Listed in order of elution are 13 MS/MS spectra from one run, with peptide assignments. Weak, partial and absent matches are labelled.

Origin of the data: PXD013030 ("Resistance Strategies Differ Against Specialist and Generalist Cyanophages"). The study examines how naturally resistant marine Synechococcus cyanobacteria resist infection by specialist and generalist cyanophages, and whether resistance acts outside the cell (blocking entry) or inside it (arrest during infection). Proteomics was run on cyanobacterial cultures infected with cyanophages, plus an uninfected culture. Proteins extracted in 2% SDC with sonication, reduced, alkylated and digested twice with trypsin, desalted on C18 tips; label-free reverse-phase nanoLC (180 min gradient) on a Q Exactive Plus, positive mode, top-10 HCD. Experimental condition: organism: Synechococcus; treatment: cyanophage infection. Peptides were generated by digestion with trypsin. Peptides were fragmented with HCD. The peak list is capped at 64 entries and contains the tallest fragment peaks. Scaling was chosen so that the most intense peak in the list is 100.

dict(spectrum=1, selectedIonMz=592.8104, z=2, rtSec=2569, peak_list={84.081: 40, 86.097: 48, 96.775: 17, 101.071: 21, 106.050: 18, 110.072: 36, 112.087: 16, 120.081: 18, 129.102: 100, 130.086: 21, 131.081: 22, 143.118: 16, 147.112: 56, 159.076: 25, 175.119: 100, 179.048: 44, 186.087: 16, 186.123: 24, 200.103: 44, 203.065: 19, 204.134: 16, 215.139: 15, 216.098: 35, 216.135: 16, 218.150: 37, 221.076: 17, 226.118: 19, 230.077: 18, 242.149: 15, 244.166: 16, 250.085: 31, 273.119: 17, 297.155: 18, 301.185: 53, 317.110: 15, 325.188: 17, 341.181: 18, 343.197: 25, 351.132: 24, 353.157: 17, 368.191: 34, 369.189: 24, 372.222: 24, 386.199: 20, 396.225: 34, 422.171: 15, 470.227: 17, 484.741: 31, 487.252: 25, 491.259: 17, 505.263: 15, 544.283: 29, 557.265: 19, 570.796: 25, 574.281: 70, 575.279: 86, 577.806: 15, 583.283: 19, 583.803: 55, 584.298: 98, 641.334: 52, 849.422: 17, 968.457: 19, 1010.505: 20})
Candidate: SAGATRPTGPNR
Assignment confidence: about even
Also possible: nothing close
Peak annotations: [(175.12, "y1 +R"), (159.08, "b2 +SA"), (216.10, "b3 +G"), (544.28, "b6 +ATR"), (641.33, "b7 +P"), (1010.51, "b11"), (369.19, "y3-NH3"), (505.26, "y10-NH3++"), (131.08, "a2"), (583.80, "precursor-H2O++"), (584.30, "precursor-NH3++"), (200.10, "int. AGA"), (112.09, "imm(R-NH3)")]

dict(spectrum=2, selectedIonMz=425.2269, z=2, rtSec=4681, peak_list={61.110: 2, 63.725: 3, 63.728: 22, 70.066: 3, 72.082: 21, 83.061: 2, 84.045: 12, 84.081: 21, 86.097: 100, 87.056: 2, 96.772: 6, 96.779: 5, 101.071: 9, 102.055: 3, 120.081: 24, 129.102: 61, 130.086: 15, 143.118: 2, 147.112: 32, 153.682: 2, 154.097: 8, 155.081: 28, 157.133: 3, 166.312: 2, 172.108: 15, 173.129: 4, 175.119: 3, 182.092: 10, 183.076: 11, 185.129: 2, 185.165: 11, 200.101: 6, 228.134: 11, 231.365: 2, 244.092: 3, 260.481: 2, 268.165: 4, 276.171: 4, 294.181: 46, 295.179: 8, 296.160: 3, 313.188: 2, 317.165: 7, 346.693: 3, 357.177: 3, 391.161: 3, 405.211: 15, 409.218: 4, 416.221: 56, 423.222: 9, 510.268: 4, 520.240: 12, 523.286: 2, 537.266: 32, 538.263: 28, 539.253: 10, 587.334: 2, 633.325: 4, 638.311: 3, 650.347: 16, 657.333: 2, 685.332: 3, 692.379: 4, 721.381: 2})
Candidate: QALNEFK
Assignment confidence: almost certain
Also possible: nothing close
Explained intensity: 80%; Cleavages seen: 6 of 6; Specificity: one end was not made by the enzyme; Stretches of unproven order: none
Peak annotations: [(147.11, "y1 +K"), (294.18, "y2 +F"), (423.22, "y3 +E"), (537.27, "y4 +N"), (650.35, "y5 +L"), (721.38, "y6 +A"), (200.10, "b2 +QA"), (313.19, "b3 +L"), (129.10, "y1-H2O"), (130.09, "y1-NH3"), (276.17, "y2-H2O"), (405.21, "y3-H2O"), (520.24, "y4-NH3"), (633.33, "y5-NH3"), (317.17, "y5-NH3++"), (182.09, "b2-H2O"), (183.08, "b2-NH3"), (295.18, "b3-H2O"), (296.16, "b3-NH3"), (409.22, "b4-H2O"), (538.26, "b5-H2O"), (539.25, "b5-NH3"), (685.33, "b6-H2O"), (101.07, "a1"), (172.11, "a2"), (416.22, "precursor-H2O++"), (157.13, "int. AL-CO"), (185.13, "int. AL"), (228.13, "int. LN"), (244.09, "int. NE"), (357.18, "int. LNE"), (391.16, "int. NEF"), (84.05, "imm(E-H2O)"), (84.08, "imm(K-NH3)"), (86.10, "imm(L/I)"), (87.06, "imm(N)"), (102.06, "imm(E)"), (120.08, "imm(F)")]

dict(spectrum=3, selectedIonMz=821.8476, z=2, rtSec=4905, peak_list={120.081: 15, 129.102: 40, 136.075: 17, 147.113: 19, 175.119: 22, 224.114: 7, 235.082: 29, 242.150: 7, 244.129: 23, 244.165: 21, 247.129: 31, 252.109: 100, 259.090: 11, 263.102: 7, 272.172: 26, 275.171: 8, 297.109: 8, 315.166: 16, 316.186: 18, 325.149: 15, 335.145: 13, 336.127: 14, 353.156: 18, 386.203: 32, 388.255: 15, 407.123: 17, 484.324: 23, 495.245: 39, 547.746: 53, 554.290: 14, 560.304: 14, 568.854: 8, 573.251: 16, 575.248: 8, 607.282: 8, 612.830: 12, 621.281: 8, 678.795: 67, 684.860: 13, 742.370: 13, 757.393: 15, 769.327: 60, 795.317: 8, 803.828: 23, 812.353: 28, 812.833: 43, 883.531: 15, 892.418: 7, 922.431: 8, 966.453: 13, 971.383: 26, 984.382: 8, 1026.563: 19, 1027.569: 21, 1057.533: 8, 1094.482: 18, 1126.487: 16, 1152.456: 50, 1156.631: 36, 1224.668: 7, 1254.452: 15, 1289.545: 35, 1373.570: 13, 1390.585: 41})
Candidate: NHTYC[Carbamidomethyl]YNEGDLQK isolated at M+1
Assignment confidence: highly likely
Also possible: nothing close
Explained intensity: 34%; Cleavages seen: 8 of 12; Stretches of unproven order: N1-H2, Y6-E8, G9-D10
Peak annotations: [(147.11, "y1 +K"), (275.17, "y2 +Q"), (388.26, "y3 +L"), (560.30, "y5 +GD"), (966.45, "y8 +YNE"), (1126.49, "y9 +C[Carbamidomethyl]"), (1289.55, "y10 +Y"), (1390.59, "y11 +T"), (252.11, "b2 +NH"), (353.16, "b3 +T"), (1254.45, "b10"), (129.10, "y1-H2O"), (1373.57, "y11-NH3"), (235.08, "b2-NH3"), (335.15, "b3-H2O"), (336.13, "b3-NH3"), (224.11, "a2"), (812.83, "precursor-NH3++"), (136.08, "imm(Y)")]

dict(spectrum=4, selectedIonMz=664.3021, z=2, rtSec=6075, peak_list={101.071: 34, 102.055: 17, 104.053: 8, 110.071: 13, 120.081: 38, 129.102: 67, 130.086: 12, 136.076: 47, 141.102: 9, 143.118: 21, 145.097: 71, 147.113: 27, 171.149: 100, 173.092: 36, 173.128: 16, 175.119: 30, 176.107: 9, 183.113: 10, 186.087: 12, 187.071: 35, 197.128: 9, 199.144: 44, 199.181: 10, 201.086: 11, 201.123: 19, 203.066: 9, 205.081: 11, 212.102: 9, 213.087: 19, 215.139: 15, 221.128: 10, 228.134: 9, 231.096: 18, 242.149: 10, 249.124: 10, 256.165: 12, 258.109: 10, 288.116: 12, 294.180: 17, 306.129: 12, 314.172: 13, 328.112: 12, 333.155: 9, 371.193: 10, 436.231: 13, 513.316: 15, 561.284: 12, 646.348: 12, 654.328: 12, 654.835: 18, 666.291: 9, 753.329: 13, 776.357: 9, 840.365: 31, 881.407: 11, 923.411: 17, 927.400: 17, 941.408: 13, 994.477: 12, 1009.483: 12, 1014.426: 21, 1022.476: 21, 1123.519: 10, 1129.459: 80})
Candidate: VVDSSGGEGIVTEG plus a sodium ion in place of a proton (+21.982 Da), site not determined
Assignment confidence: highly likely
Also possible: nothing close
Peak annotations: [(205.08, "y2 +EG"), (306.13, "y3 +T"), (840.37, "y9"), (927.40, "y10 +S"), (1014.43, "y11 +S"), (1129.46, "y12 +D"), (199.14, "b2 +VV"), (314.17, "b3 +D"), (923.41, "b10"), (1022.48, "b11 +V"), (1123.52, "b12 +T"), (187.07, "y2-H2O"), (288.12, "y3-H2O"), (171.15, "a2"), (994.48, "a11"), (102.06, "imm(E)")]

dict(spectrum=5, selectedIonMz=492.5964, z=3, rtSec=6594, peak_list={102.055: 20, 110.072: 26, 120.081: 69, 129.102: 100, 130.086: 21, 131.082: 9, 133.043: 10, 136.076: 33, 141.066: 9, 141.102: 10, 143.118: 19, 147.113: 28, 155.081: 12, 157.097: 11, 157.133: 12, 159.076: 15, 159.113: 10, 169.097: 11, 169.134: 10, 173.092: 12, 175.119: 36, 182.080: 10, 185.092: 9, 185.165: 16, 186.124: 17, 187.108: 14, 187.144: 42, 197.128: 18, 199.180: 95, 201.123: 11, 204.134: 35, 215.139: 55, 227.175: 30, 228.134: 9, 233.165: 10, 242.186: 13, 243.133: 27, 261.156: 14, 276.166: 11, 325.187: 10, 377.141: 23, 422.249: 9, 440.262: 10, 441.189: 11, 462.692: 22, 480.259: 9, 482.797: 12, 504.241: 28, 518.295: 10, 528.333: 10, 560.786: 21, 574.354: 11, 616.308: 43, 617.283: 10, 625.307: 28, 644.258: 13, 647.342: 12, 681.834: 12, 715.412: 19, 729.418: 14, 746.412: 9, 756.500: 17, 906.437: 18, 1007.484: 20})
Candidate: LLELTC[Carbamidomethyl]EK[Carbamidomethyl]VEGK
Assignment confidence: about even
Also possible: LLELTC[Carbamidomethyl]E[Carbamidomethyl]KVEGK - less likely; LLELTC[Carbamidomethyl]EKVE[Carbamidomethyl]GK - less likely
Positional isomers that this scan does not fully resolve.
Peak annotations, assuming the first: [(147.11, "y1 +K"), (204.13, "y2 +G"), (746.41, "y6"), (906.44, "y7 +C[Carbamidomethyl]"), (1007.48, "y8 +T"), (504.24, "y8++"), (560.79, "y9++ +L"), (625.31, "y10++ +E"), (227.18, "b2 +LL"), (129.10, "y1-H2O"), (130.09, "y1-NH3"), (186.12, "y2-H2O"), (187.11, "y2-NH3"), (616.31, "y10-H2O++"), (199.18, "a2"), (102.06, "imm(E)"), (133.04, "imm(C(cam))")]

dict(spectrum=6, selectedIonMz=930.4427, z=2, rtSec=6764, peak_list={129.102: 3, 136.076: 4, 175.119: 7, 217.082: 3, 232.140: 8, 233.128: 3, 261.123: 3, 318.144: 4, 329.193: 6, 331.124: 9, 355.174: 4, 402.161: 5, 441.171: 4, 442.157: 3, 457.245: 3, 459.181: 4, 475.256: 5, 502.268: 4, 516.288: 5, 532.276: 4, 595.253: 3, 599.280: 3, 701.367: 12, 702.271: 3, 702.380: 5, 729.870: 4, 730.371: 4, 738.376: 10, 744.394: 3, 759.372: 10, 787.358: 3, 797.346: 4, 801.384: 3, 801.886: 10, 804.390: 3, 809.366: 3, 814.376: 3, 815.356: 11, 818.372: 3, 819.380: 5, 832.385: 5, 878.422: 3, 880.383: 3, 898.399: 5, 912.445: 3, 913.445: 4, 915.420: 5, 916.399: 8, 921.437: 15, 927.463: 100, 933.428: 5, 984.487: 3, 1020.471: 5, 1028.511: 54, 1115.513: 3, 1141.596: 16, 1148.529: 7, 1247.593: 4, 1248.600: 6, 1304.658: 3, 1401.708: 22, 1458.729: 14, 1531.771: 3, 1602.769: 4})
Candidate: QEPAWVQTTGSGDVNNR isolated at M+1
Assignment confidence: more likely than not
Also possible: nothing close
Peak annotations: [(175.12, "y1 +R"), (502.27, "y4 +VNN"), (818.37, "y8"), (1020.47, "y10 +TT"), (1148.53, "y11 +Q"), (1247.59, "y12 +V"), (801.38, "y15++ +PAW"), (599.28, "y5-H2O"), (595.25, "b5-NH3"), (921.44, "precursor-NH3++"), (801.89, "y15++ 13C"), (819.38, "y8 13C"), (1248.60, "y12 13C")]

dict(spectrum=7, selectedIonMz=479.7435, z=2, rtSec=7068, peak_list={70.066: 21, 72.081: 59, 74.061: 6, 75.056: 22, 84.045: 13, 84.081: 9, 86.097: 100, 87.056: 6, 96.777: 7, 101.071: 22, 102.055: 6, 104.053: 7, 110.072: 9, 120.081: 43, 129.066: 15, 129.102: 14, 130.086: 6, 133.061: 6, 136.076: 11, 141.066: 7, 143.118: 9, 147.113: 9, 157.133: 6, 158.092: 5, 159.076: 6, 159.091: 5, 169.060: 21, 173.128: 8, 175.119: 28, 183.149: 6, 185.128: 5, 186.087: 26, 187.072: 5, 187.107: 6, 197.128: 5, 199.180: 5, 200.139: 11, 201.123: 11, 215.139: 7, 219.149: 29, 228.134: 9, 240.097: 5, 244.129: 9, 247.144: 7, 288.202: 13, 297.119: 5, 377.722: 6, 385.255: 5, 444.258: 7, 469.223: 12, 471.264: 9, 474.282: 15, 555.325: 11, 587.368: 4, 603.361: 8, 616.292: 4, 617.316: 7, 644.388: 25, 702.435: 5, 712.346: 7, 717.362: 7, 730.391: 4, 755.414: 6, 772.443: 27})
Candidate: unidentified

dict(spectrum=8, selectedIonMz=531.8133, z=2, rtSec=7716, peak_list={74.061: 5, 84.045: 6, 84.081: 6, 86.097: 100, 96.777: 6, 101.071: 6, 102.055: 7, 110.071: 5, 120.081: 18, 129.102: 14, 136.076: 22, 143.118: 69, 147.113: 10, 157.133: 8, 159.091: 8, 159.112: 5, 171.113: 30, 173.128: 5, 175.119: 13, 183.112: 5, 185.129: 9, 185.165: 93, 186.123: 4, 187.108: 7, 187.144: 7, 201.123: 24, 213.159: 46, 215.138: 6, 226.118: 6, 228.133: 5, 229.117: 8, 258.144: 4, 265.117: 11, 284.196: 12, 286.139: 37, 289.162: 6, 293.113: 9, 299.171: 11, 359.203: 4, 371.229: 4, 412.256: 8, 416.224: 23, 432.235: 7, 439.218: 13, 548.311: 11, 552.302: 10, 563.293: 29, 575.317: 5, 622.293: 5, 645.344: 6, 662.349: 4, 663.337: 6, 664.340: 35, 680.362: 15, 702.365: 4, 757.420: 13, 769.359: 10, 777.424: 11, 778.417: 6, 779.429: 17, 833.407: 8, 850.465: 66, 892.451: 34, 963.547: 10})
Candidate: VLAVQLYEK
Assignment confidence: almost certain
Also possible: nothing close
Explained intensity: 62%; Cleavages seen: 7 of 8; Specificity: one end was not made by the enzyme; Stretches of unproven order: Y7-E8
Peak annotations: [(147.11, "y1 +K"), (439.22, "y3 +YE"), (552.30, "y4 +L"), (680.36, "y5 +Q"), (779.43, "y6 +V"), (850.47, "y7 +A"), (963.55, "y8 +L"), (213.16, "b2 +VL"), (284.20, "b3 +A"), (129.10, "y1-H2O"), (258.14, "y2-H2O"), (662.35, "y5-H2O"), (663.34, "y5-NH3"), (185.17, "a2"), (143.12, "int. AV-CO"), (157.13, "int. LA-CO"), (171.11, "int. AV"), (185.13, "int. LA"), (228.13, "int. VQ"), (265.12, "int. YE-CO"), (293.11, "int. YE"), (299.17, "int. AVQ"), (412.26, "int. LAVQ"), (84.05, "imm(E-H2O)"), (84.08, "imm(K-NH3)"), (86.10, "imm(L/I)"), (101.07, "imm(Q)"), (102.06, "imm(E)"), (136.08, "imm(Y)")]

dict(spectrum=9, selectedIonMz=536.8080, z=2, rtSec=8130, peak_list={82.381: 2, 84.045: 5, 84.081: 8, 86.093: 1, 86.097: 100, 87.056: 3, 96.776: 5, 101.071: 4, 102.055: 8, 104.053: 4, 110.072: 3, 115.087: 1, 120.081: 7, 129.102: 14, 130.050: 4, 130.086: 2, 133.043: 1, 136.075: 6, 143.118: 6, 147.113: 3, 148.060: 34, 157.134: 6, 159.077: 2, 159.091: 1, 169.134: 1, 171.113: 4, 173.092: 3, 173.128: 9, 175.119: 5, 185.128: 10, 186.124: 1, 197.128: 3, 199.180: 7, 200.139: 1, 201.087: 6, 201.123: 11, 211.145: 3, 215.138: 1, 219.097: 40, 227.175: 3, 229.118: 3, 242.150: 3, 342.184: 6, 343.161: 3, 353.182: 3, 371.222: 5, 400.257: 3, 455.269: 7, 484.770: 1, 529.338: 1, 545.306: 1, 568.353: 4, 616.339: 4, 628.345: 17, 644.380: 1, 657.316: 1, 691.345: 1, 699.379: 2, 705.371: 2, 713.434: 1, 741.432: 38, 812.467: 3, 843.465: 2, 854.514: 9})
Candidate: TGKPLMIIAE
Assignment confidence: almost certain
Also possible: nothing close
Explained intensity: 71%; Cleavages seen: 5 of 9; Specificity: one end was not made by the enzyme; Stretches of unproven order: T1-G2, K3-M6
Peak annotations: [(148.06, "y1 +E"), (219.10, "y2 +A"), (159.08, "b2 +TG"), (628.35, "b6"), (741.43, "b7 +I"), (371.22, "b7++"), (854.51, "b8 +I"), (130.05, "y1-H2O"), (201.09, "y2-H2O"), (713.43, "a7"), (157.13, "int. IA-CO"), (185.13, "int. IA"), (186.12, "int. GK"), (199.18, "int. II-CO"), (211.15, "int. PL"), (227.18, "int. II"), (342.18, "int. PLM"), (455.27, "int. PLMI"), (568.35, "int. PLMII"), (84.05, "imm(E-H2O)"), (84.08, "imm(K-NH3)"), (86.10, "imm(L/I)"), (102.06, "imm(E)"), (104.05, "imm(M)")]

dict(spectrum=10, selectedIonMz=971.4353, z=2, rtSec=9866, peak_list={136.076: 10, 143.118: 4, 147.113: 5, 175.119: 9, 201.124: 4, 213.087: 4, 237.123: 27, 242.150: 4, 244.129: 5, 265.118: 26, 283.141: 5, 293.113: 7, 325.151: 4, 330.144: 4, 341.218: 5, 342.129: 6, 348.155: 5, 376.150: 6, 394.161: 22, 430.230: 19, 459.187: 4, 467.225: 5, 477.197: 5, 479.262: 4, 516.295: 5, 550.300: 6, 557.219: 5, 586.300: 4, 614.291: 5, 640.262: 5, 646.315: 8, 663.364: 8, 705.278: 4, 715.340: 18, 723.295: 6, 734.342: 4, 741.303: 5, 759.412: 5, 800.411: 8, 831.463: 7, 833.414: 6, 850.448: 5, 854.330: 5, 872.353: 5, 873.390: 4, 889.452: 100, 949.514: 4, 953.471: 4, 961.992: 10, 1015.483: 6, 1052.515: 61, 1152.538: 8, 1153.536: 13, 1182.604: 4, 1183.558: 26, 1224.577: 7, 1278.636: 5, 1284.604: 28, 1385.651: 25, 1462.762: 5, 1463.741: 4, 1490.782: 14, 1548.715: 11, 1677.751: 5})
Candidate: TYEYTTMYPEFAAQAR
Assignment confidence: almost certain
Also possible: nothing close
Explained intensity: 59%; Cleavages seen: 8 of 15; Specificity: one end was not made by the enzyme; Stretches of unproven order: T1-Y2, P9-A15
Peak annotations: [(175.12, "y1 +R"), (889.45, "y8"), (1052.52, "y9 +Y"), (1183.56, "y10 +M"), (1284.60, "y11 +T"), (1385.65, "y12 +T"), (1548.72, "y13 +Y"), (1677.75, "y14 +E"), (265.12, "b2 +TY"), (394.16, "b3 +E"), (557.22, "b4 +Y"), (376.15, "b3-H2O"), (640.26, "b5-H2O"), (741.30, "b6-H2O"), (872.35, "b7-H2O"), (237.12, "a2"), (293.11, "int. YE"), (330.14, "int. EFA-H2O"), (348.16, "int. EFA"), (136.08, "imm(Y)")]

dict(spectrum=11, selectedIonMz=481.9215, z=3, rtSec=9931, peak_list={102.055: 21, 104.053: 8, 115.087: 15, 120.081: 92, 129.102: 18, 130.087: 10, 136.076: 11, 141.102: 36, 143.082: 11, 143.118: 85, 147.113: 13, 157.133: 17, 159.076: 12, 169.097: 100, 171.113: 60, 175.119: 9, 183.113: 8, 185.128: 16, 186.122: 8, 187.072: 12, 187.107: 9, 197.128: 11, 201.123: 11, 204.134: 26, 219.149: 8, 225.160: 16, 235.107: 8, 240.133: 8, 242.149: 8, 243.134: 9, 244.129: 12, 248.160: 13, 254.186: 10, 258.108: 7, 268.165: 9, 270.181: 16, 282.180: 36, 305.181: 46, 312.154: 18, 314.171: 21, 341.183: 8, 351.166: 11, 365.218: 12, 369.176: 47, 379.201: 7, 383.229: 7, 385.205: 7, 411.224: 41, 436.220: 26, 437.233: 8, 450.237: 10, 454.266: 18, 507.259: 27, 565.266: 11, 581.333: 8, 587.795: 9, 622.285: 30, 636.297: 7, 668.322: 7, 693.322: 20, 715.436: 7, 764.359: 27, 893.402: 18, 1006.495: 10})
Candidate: GLVPAIEAADAM[Carbamidomethyl]TK
Assignment confidence: about even
Also possible: GLVPAIEAAD[Carbamidomethyl]AMTK - less likely; GLVPAIEAADAMTK[Carbamidomethyl] - less likely
Positional isomers that this scan does not fully resolve.
Peak annotations, assuming the first: [(147.11, "y1 +K"), (248.16, "y2 +T"), (436.22, "y3 +M[Carbamidomethyl]"), (507.26, "y4 +A"), (622.29, "y5 +D"), (693.32, "y6 +A"), (764.36, "y7 +A"), (893.40, "y8 +E"), (1006.50, "y9 +I"), (587.80, "y11++ +PA"), (171.11, "b2 +GL"), (270.18, "b3 +V"), (129.10, "y1-H2O"), (130.09, "y1-NH3"), (143.12, "a2"), (258.11, "int. AAD"), (268.17, "int. VPA"), (282.18, "int. PAI"), (314.17, "int. AIE"), (385.21, "int. AIEA"), (411.22, "int. PAIE"), (102.06, "imm(E)"), (104.05, "imm(M)")]

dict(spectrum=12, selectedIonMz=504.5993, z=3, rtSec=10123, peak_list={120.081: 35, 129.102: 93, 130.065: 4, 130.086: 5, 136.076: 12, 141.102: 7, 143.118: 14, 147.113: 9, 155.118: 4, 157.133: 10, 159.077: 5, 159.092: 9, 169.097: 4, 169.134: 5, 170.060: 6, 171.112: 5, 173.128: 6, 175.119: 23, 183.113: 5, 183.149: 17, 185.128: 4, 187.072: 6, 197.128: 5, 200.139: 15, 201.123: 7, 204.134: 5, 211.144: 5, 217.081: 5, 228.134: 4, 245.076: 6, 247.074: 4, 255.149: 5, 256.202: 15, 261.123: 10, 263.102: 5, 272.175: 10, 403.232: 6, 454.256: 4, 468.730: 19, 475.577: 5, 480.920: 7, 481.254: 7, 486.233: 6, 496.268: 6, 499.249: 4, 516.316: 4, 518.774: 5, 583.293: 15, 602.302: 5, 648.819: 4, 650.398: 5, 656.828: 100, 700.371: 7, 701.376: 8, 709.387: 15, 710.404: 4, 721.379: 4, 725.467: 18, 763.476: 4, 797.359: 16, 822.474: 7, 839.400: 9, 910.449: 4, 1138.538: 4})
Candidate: AKFEELAANLIDR with a sodium ion in place of a proton (+21.982 Da); the site is not settled
Assignment confidence: highly likely
Also possible: nothing close
Peak annotations: [(175.12, "y1 +R"), (403.23, "y3 +ID"), (516.32, "y4 +L"), (518.77, "y9++"), (583.29, "y10++ +E"), (656.83, "y11++ +F"), (480.92, "y12+++ +K"), (200.14, "b2 +AK"), (183.11, "b2-NH3"), (120.08, "imm(F)"), (481.25, "y12+++ 13C")]

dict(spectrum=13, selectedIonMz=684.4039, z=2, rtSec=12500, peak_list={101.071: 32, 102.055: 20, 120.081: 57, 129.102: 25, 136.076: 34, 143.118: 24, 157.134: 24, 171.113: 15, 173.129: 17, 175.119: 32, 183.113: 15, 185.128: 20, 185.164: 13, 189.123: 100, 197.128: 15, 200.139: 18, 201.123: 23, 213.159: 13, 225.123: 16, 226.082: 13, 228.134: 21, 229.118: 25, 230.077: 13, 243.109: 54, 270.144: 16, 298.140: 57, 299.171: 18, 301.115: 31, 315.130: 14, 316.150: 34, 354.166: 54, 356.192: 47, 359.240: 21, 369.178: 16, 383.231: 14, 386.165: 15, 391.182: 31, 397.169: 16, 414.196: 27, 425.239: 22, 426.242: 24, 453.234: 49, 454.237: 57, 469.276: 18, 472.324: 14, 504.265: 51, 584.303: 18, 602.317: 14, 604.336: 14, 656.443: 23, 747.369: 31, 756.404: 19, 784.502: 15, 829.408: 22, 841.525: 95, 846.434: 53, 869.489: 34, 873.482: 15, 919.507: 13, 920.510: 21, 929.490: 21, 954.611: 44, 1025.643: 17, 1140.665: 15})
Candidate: INN[Deamidated]ALGQALLALR
Assignment confidence: about even
Also possible: IN[Deamidated]NALGQALLALR - about even
Positional isomers that this scan does not fully resolve.
Peak annotations, assuming the first: [(175.12, "y1 +R"), (359.24, "y3 +AL"), (472.32, "y4 +L"), (656.44, "y6 +AL"), (784.50, "y7 +Q"), (841.53, "y8 +G"), (954.61, "y9 +L"), (1025.64, "y10 +A"), (1140.67, "y11 +N[Deamidated]"), (228.13, "b2 +IN"), (414.20, "b4 +N[Deamidated]A"), (584.30, "b6 +LG"), (397.17, "b4-NH3"), (200.14, "a2"), (299.17, "int. LGQ"), (301.12, "int. NN[Deamidated]A"), (101.07, "imm(Q)")]